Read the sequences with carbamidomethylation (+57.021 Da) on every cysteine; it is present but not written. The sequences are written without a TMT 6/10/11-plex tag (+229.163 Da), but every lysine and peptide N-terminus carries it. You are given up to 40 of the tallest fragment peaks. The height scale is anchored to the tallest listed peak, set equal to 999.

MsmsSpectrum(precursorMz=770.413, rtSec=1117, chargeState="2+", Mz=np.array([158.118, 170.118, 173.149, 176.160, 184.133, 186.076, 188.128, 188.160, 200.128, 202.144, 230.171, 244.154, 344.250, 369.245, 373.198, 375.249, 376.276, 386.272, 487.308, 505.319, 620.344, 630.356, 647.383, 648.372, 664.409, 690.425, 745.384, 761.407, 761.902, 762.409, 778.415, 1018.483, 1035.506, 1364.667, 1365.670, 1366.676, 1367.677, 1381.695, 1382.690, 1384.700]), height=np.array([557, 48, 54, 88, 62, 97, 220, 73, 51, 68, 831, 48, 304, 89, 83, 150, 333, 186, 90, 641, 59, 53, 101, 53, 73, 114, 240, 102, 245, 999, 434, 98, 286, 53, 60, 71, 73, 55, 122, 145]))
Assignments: {"tag ion": 230.17, "b4-NH3++": 373.20, "y1": 376.28, "b1": 386.27, "y2-H2O": 487.31, "y2": 505.32, "y3": 620.34, "b3-NH3": 630.36, "b3": 647.38, "b4-NH3": 745.38, "parent-H2O++": 761.41, "parent-NH3++": 761.90, "b4": 762.41, "y5": 778.42, "b7-NH3": 1018.48, "b7": 1035.51}
Likeliest peptide: RFNDGTDEK (confidence 99%)
Modifications: only the fixed ones
Formula: C60[13C]8H108N16[15N]2O22
Share of listed intensity explained: 64%
Backbone bonds with an ion: 6 of 8
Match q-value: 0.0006
Protein: ATP synthase F(1) complex subunit alpha, mitochondrial (Atp5f1a, Q03265)
Taxon: Mus musculus
Neutral mass: 1538.811 Da
Residues the ladder does not order: F2-N3, G5-T6

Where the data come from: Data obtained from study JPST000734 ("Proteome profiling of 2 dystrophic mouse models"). The origin of the sample is Mus musculus. Sample details: strain: C57BL/6 background; material: tibialis anterior muscle; health: mixed: healthy and Duchenne muscular dystrophy models; time: 80 weeks of age; multiplexed genotypes: wild type, mdx, mdx52 (3 mice each); fraction: IEF fraction 57. Protease used: trypsin. These are HCD spectra acquired on Q Exactive.